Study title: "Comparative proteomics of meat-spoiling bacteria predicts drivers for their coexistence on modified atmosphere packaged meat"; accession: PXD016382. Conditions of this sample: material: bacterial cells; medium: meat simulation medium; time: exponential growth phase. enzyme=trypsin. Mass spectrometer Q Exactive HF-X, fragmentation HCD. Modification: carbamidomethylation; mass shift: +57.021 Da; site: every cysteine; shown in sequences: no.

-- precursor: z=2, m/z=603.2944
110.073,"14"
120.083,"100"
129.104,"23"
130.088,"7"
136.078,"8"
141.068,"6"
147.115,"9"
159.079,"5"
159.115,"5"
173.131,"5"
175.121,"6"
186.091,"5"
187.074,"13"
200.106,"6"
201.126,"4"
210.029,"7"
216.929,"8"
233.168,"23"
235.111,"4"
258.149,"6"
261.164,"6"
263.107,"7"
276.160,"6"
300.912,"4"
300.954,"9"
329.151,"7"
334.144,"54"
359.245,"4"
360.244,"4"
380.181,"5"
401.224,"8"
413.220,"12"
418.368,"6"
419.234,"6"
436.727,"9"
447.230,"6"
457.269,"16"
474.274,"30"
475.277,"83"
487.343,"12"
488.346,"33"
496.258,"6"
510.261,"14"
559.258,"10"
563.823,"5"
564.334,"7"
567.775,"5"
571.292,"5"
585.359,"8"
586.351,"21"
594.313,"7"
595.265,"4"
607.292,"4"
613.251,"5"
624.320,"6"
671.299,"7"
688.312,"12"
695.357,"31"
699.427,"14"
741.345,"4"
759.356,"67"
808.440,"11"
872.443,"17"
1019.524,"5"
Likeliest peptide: ADFIAQM(ox)HEK (confidence 0.99)
Molecular formula: C52H80N14O17S | Matched intensity: 60% | Bond coverage: 8 of 9 | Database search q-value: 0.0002 | Precursor neutral mass: 1204.574 Da | Residues the ladder does not order: Q6-M7
Interpreted peaks: y1 at 147.115, y2 at 276.160, y3 at 413.220, y5 at 688.312, y6 at 759.356, y6²⁺ at 380.181, y7 at 872.443, y7²⁺ at 436.727, y8 at 1019.524, y8²⁺ at 510.261, y9²⁺ at 567.775, b2 at 187.074, b3 at 334.144, b4 at 447.230, y1-H2O at 129.104, y1-NH3 at 130.088, y2-H2O at 258.149, y4-CH4SO at 496.258, y5-CH4SO at 624.320, y5-NH3 at 671.299, y6-CH4SO at 695.357, y6-H2O at 741.345, y7-CH4SO at 808.440, y9-NH3²⁺ at 559.258, a2 at 159.079, a4 at 419.234, precursor-CH4SO²⁺ at 571.292, int AQ at 200.106, int FI-CO at 233.168, int DF-CO at 235.111, int FI at 261.164, int DF at 263.107, immonium H at 110.073, immonium F at 120.083